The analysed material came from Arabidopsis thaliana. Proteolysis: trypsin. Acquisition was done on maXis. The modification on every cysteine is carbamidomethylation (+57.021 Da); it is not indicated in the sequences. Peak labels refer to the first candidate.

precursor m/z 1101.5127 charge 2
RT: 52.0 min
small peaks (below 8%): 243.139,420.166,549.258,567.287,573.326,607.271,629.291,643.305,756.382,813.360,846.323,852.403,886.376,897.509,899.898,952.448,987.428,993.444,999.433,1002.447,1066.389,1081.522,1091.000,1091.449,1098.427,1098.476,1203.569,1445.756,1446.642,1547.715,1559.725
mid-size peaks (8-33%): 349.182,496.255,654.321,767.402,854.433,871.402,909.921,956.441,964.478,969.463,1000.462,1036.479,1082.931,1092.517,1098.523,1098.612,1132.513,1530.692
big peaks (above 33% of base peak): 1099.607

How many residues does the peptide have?
Residue count: 20.

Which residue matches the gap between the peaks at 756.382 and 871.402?
A residue mass of 115.027, that of aspartate (D), matches the observed gap of 115.020.

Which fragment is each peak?
349.182 (y3), 496.255 (y4), 567.287 (y5), 654.321 (y6), 767.402 (y7), 854.433 (y8), 969.463 (y9), 1132.513 (y10), 1203.569 (y11), 1446.642 (y13), 1559.725 (y14), 756.382 (b7), 871.402 (b8), 952.448 (y9-NH3), 886.376 (y16-H2O^2), 1530.692 (b14-H2O), 1092.517 (parent-H2O^2)

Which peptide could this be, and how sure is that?
LLEGDDLDQAYDSISAFSSR, probability 99%